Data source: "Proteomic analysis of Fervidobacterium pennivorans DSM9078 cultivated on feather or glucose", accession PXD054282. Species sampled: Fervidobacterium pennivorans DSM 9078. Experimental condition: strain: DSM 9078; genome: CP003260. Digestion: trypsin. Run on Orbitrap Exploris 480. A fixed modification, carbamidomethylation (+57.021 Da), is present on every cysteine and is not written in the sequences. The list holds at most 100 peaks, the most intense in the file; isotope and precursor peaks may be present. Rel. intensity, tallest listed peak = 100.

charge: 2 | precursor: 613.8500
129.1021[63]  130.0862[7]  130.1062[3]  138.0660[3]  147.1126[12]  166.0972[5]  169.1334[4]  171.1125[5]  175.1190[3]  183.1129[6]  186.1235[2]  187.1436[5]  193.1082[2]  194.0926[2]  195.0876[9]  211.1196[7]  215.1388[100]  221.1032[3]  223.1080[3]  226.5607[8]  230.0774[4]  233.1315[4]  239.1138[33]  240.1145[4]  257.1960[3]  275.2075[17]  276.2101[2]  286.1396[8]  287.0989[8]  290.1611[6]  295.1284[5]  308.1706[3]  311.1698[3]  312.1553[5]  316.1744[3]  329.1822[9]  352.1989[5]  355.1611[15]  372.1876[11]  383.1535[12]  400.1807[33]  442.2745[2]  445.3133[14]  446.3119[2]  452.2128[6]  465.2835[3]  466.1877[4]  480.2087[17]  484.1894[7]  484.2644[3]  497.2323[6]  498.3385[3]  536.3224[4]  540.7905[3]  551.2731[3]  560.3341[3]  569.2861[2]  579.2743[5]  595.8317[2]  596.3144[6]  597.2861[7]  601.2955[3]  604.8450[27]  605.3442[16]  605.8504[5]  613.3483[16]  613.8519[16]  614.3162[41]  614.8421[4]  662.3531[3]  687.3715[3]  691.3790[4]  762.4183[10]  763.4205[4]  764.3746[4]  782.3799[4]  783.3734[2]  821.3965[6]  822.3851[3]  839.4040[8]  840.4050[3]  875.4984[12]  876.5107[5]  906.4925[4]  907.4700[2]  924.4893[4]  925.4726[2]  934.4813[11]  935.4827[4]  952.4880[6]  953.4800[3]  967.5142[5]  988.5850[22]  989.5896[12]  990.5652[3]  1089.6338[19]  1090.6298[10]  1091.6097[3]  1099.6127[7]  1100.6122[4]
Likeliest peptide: HTLLAMDGIKK 99%
Modified residues: none
Precursor mass error: +0.1 ppm
Explained intensity: 46%
Bonds covered: 10 of 10
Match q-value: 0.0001
From protein: Cobalamin binding protein (Ferpe_1994, H9UEU9)
Residues: 352-362
Organism: Fervidobacterium pennivorans
Residues the ladder does not order: none
Interpreted peaks:
129.10,y1-H2O
130.09,y1-NH3
130.11,y1-H2O M+1
147.11,y1
211.12,a2
221.10,b2-H2O
239.11,b2
240.11,b2 M+1
257.20,y2-H2O
275.21,y2
276.21,y2 M+1
286.14,DGI internal
352.20,b3
445.31,y4
465.28,b4
536.32,b5
540.79,b10++
560.33,y5
604.85,precursor-H2O++
605.34,precursor-H2O++ M+1
605.85,precursor-H2O++ M+2
613.85,precursor++
691.38,y6
762.42,y7
763.42,y7 M+1
764.37,b7-H2O
782.38,b7
821.40,b8-H2O
839.40,b8
840.41,b8 M+1
875.50,y8
934.48,b9-H2O
935.48,b9-H2O M+1
952.49,b9
988.59,y9
989.59,y9 M+1
1089.63,y10
1090.63,y10 M+1